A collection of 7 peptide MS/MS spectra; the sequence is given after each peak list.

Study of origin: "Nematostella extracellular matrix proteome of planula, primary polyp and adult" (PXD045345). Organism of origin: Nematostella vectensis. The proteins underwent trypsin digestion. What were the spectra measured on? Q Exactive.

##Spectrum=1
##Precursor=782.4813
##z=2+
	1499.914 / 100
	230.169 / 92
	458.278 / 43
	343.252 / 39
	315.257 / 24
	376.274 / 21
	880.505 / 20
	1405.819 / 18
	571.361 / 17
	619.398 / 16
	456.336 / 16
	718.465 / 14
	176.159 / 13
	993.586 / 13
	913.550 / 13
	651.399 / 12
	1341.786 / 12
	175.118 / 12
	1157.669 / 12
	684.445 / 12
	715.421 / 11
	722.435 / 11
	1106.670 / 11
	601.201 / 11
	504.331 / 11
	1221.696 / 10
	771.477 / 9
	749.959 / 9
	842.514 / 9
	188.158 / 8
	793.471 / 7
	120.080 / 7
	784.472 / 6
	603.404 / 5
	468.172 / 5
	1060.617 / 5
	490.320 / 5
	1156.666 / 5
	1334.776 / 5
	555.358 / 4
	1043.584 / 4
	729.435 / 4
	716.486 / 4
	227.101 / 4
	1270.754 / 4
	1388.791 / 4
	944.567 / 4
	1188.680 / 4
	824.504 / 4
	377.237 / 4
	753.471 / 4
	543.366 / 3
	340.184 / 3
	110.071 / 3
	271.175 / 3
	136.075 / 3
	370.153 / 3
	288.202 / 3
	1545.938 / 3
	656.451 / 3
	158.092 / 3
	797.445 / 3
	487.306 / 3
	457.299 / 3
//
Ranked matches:
1. (tmt)-LN(deam)ILSAAFQK(tmt): 0.99
Share of listed intensity explained: 54%; Bonds covered: 9 of 9; Precursor neutral mass: 1562.948 Da
Labelled peaks: {"120.080": "Imm-F", "230.169": "intact tag", "315.257": "a1", "343.252": "b1", "376.274": "y1", "458.278": "b2", "487.306": "y2-NH3", "504.331": "y2", "543.366": "a3", "571.361": "b3", "651.399": "y3", "656.451": "a4", "684.445": "b4", "722.435": "y4", "753.471": "b5-H2O", "771.477": "b5", "793.471": "y5", "824.504": "b6-H2O", "842.514": "b6", "880.505": "y6", "913.550": "b7", "993.586": "y7", "1043.584": "b8-NH3", "1060.617": "b8", "1106.670": "y8", "1188.680": "b9", "1221.696": "y9"}

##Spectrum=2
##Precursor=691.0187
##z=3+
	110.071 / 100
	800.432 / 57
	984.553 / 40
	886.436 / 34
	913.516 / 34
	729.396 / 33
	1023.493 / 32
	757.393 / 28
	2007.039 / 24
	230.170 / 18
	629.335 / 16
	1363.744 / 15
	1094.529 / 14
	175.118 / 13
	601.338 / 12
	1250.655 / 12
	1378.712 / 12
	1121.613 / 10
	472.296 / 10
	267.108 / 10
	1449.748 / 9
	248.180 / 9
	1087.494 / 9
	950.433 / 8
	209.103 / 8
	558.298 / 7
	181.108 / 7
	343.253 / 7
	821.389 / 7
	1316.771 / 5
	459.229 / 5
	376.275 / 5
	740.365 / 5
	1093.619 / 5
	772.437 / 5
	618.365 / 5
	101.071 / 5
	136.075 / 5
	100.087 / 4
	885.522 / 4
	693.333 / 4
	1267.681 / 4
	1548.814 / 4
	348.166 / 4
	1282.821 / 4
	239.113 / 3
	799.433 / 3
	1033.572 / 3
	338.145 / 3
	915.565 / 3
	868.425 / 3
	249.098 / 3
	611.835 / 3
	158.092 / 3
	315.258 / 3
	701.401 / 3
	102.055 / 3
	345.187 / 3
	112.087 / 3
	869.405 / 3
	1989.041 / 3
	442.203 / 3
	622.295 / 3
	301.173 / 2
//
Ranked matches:
1. (tmt)-LEEQALAHEQAVNSM(ox)R: 0.99
Share of listed intensity explained: 84%; Bonds covered: 13 of 15; Precursor neutral mass: 2070.034 Da
Labelled peaks: {"101.071": "Imm-Q", "102.055": "Imm-E", "110.071": "Imm-H", "112.087": "Imm-R-NH3", "158.092": "y1-NH3", "175.118": "y1", "181.108": "internal AH-CO", "209.103": "internal AH", "230.170": "intact tag", "239.113": "internal HE-CO", "249.098": "internal HE-H2O", "267.108": "internal HE", "315.258": "a1", "338.145": "internal AHE", "343.253": "b1", "345.187": "y3-CH4SO", "459.229": "y4-CH4SO", "472.296": "b2", "558.298": "y5-CH4SO", "601.338": "b3", "622.295": "y5", "629.335": "y6-CH4SO", "693.333": "y6", "701.401": "a4", "729.396": "b4", "757.393": "y7-CH4SO", "772.437": "a5", "800.432": "b5", "821.389": "y7", "885.522": "a6", "886.436": "y8-CH4SO", "913.516": "b6", "950.433": "y8", "984.553": "b7", "1023.493": "y9-CH4SO", "1087.494": "y9", "1093.619": "a8", "1094.529": "y10-CH4SO", "1121.613": "b8", "1250.655": "b9", "1378.712": "b10", "1449.748": "b11", "1548.814": "b12"}

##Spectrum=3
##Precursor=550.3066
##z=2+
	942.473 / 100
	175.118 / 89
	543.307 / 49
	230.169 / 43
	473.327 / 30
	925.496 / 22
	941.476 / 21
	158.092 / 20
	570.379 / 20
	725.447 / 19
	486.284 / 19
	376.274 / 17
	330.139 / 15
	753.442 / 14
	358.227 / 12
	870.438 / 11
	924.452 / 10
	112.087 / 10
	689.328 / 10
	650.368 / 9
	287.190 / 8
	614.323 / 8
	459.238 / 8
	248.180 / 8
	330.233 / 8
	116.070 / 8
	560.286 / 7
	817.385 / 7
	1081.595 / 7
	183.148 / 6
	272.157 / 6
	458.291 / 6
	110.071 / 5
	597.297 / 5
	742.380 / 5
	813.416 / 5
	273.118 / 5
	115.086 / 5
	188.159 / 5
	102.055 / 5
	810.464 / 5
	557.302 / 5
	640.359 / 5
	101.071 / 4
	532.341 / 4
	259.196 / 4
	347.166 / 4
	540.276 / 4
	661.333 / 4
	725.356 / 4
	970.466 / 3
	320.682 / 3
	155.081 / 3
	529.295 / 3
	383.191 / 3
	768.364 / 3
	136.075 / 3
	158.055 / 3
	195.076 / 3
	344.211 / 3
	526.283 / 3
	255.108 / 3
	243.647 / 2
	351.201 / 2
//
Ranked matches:
1. (tmt)-GAQGPIGDR: 0.99
Share of listed intensity explained: 54%; Bonds covered: 8 of 8; Precursor neutral mass: 1098.599 Da
Labelled peaks: {"101.071": "Imm-Q", "112.087": "Imm-R-NH3", "155.081": "internal GP", "158.092": "y1-NH3", "175.118": "y1", "230.169": "intact tag", "259.196": "a1", "273.118": "y2-NH3", "287.190": "b1", "330.139": "y3-NH3", "330.233": "a2", "347.166": "y3", "358.227": "b2", "383.191": "internal PIGD", "458.291": "a3", "486.284": "b3", "526.283": "b4-NH3", "540.276": "y5-NH3", "543.307": "b4", "557.302": "y5", "597.297": "y6-NH3", "614.323": "y6", "640.359": "b5", "725.356": "y7-NH3", "725.447": "a6", "742.380": "y7", "753.442": "b6", "810.464": "b7", "813.416": "y8", "925.496": "b8"}

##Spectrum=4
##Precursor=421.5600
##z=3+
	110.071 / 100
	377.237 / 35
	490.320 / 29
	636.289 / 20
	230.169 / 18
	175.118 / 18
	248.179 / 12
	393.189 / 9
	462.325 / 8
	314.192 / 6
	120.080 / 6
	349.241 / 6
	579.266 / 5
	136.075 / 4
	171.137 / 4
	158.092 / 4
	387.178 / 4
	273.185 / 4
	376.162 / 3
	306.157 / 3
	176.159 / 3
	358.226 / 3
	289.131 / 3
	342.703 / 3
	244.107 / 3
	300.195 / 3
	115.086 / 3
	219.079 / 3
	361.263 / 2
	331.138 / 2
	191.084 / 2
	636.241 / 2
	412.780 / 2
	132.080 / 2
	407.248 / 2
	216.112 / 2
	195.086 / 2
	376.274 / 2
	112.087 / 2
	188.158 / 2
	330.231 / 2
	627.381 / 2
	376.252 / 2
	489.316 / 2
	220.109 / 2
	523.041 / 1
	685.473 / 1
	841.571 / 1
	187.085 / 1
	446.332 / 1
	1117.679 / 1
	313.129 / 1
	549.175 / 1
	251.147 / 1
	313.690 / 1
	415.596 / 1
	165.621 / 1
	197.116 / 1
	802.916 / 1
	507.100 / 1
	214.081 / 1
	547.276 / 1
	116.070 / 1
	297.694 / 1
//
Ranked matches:
1. (tmt)-FLHGWSMR: 0.99
Share of listed intensity explained: 79%; Bonds covered: 7 of 7; Precursor neutral mass: 1261.658 Da
Labelled peaks: {"110.071": "Imm-H", "112.087": "Imm-R-NH3", "120.080": "Imm-F", "158.092": "y1-NH3", "175.118": "y1", "191.084": "internal SM-CO", "195.086": "internal HG", "216.112": "internal GW-CO", "219.079": "internal SM", "230.169": "intact tag", "244.107": "internal GW", "251.147": "internal LH", "289.131": "y2-NH3", "306.157": "y2", "313.129": "internal GWS-H2O", "314.192": "b3++", "331.138": "internal GWS", "342.703": "b4++", "349.241": "a1", "376.162": "y3-NH3", "377.237": "b1", "387.178": "y6++", "393.189": "y3", "462.325": "a2", "490.320": "b2", "579.266": "y4", "627.381": "b3", "636.289": "y5"}

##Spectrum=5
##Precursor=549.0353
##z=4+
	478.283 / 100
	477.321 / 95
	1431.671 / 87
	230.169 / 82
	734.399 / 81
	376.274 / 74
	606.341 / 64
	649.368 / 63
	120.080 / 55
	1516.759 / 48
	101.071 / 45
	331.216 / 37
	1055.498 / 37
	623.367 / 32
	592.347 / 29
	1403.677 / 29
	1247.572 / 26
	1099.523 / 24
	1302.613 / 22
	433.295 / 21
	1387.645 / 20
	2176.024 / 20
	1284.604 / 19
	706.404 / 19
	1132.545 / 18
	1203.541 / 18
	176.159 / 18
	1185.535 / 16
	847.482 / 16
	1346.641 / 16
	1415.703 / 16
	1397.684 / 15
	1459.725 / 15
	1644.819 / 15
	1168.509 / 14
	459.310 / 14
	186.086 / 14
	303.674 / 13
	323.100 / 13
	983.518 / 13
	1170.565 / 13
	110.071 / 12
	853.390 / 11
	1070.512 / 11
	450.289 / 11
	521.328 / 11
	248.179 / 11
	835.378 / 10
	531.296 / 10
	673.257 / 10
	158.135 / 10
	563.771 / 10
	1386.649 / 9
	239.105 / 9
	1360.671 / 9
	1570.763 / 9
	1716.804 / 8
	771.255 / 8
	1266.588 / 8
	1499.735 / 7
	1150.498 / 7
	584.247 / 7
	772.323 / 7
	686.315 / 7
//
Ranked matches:
1. (tmt)-TFAGQLVDAFNIGDTK(tmt), carrying a calcium ion in place of two protons (+37.947 Da) at an undetermined site: 0.90
Precursor neutral mass: 2192.112 Da
Labelled peaks: {"101.071": "Imm-Q", "120.080": "Imm-F", "186.086": "internal GQ", "230.169": "intact tag", "331.216": "b1", "376.274": "y1", "450.289": "a2", "459.310": "y2-H2O", "477.321": "y2", "478.283": "b2", "521.328": "a3", "592.347": "y3", "606.341": "b4", "649.368": "y4", "706.404": "a5", "734.399": "b5", "847.482": "b6", "1099.523": "b8", "1170.565": "b9", "1247.572": "y9", "1346.641": "y10", "1403.677": "a11", "1431.671": "b11", "1459.725": "y11", "1570.763": "y12-NH3", "1716.804": "b14"}

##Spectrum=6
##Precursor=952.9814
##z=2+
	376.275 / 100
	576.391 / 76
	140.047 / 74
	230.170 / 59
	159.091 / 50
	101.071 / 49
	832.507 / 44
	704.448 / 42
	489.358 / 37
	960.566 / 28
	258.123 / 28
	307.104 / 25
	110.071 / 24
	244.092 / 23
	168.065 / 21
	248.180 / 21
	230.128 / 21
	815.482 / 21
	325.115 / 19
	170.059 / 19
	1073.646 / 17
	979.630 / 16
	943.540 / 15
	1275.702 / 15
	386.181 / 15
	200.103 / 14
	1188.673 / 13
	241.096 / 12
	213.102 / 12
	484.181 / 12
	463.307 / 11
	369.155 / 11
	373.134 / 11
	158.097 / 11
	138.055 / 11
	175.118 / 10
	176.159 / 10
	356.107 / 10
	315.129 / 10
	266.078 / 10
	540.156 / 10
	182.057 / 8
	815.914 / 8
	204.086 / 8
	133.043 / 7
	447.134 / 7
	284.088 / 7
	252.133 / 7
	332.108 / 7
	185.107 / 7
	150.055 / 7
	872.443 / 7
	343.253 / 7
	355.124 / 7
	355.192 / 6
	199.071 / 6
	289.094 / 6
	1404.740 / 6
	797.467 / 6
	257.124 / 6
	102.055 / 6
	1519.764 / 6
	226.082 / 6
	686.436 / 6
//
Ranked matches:
1. WAQDESDLQQQSLK(tmt): 0.99
Share of listed intensity explained: 64%; Bonds covered: 12 of 13; Precursor neutral mass: 1903.948 Da
Labelled peaks: {"101.071": "Imm-Q", "102.055": "Imm-E", "159.091": "Imm-W", "200.103": "internal AQ", "230.128": "a2", "230.170": "intact tag", "244.092": "internal QD", "257.124": "internal QQ", "258.123": "b2", "315.129": "internal AQD", "332.108": "internal DES", "355.124": "internal QDE-H2O", "369.155": "b3-NH3", "373.134": "internal QDE", "376.275": "y1", "386.181": "b3", "447.134": "internal DESD", "484.181": "b4-NH3", "489.358": "y2", "576.391": "y3", "686.436": "y4-H2O", "704.448": "y4", "815.482": "y5-NH3", "815.914": "y12-NH3++", "832.507": "y5", "943.540": "y6-NH3", "960.566": "y6", "1073.646": "y7", "1188.673": "y8", "1275.702": "y9", "1404.740": "y10", "1519.764": "y11"}

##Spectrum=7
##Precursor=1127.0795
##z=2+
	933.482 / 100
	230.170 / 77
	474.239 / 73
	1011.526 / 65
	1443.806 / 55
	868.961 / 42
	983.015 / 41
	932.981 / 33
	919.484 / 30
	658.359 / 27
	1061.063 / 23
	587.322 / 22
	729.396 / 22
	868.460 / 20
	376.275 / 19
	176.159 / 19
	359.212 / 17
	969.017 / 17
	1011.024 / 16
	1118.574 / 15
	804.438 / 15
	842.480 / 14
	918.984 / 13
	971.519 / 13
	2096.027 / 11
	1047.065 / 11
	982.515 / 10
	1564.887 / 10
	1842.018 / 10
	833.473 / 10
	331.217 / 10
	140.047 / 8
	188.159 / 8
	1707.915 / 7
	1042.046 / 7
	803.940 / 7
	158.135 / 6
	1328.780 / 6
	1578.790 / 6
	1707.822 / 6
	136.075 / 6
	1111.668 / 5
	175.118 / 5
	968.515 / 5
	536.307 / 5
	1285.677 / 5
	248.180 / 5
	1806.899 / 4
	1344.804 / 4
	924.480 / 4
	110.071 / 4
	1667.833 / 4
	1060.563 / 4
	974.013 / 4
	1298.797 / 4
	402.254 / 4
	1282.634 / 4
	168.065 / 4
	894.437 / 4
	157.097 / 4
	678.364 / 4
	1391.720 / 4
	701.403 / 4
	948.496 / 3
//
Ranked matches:
1. (tmt)-EDLAALEK(tmt)DYEEVGVD: 0.99
Share of listed intensity explained: 49%; Bonds covered: 15 of 15; Precursor neutral mass: 2252.144 Da
Labelled peaks: {"136.075": "Imm-Y", "230.170": "intact tag", "331.217": "a1", "359.212": "b1", "474.239": "b2", "587.322": "b3", "658.359": "b4", "701.403": "a5", "729.396": "b5", "803.940": "b10++", "842.480": "b6", "868.460": "b11++", "868.961": "b11++ isotope", "932.981": "b12++", "971.519": "b7", "982.515": "b13++", "1011.024": "b14++", "1060.563": "b15++", "1118.574": "precursor-NH3++", "1282.634": "y9", "1328.780": "b8", "1443.806": "b9"}